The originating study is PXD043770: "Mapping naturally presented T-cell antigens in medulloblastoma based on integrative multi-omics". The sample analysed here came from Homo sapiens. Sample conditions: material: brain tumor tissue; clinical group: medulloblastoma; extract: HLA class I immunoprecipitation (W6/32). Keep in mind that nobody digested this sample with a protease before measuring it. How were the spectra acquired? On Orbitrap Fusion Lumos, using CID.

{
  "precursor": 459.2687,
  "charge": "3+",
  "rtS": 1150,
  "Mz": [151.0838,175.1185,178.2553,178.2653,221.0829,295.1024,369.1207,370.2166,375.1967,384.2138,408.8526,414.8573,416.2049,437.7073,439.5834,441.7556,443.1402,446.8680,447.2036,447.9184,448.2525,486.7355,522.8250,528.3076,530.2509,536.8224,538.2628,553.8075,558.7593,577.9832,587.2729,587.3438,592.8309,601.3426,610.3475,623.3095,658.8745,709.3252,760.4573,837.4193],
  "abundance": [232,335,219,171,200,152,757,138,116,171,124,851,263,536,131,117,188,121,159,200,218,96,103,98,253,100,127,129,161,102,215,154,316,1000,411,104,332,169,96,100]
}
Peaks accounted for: {"175.1185": "y1 +R", "375.1967": "y3 +AE", "538.2628": "y4 +Y", "709.3252": "y6 +GN", "837.4193": "y7 +K", "553.8075": "y9^2+ +LR", "610.3475": "y10^2+ +L", "536.8224": "b9^2+", "601.3426": "b10^2+ +E", "528.3076": "b9-NH3^2+", "592.8309": "b10-NH3^2+"}
Potential peptides: {"RLLRKGNYAER": "almost certain"}
PTMs: none
Theoretical neutral mass: 1374.7844 Da
Mass error: -0.1 ppm
Cleavages seen: 8 of 10
Neutral mass: 1374.784 Da
Residues whose order the peaks leave open: L3-R4, G6-N7